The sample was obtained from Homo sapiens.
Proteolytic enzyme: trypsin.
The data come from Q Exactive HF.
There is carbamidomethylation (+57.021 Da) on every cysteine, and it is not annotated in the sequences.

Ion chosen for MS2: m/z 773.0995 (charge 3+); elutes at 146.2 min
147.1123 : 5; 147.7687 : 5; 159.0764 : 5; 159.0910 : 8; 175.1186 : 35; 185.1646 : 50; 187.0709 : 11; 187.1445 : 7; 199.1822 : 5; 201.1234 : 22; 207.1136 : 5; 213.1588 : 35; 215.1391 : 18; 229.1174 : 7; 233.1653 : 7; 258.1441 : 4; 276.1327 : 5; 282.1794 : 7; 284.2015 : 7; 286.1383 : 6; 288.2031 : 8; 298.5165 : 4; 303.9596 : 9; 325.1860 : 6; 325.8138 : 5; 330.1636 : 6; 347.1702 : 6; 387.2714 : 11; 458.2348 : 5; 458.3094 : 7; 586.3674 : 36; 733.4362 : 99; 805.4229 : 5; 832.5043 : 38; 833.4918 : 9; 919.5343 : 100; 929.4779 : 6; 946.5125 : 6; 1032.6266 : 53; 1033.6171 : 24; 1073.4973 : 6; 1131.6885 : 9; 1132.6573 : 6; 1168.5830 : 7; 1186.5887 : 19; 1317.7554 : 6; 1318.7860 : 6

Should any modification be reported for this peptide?
Nope.

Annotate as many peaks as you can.
GT internal	159.0764
y1	175.1186
a2	185.1646
GE internal	187.0709
TI-28 internal	187.1445
LS internal	201.1234
b2	213.1588
TI internal	215.1391
ID internal	229.1174
FQ internal	276.1327
GEV internal	286.1383
y2	288.2031
TID internal	330.1636
FQA internal	347.1702
y3	387.2714
y4	458.3094
y5	586.3674
y6	733.4362
y7	832.5043
y8	919.5343
y9	1032.6266
y10	1131.6885
b12-18	1168.5830
b12	1186.5887
y12	1317.7554

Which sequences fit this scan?
1. VIAGTIDQTTGEVLSVFQAVLR [very high, 99%]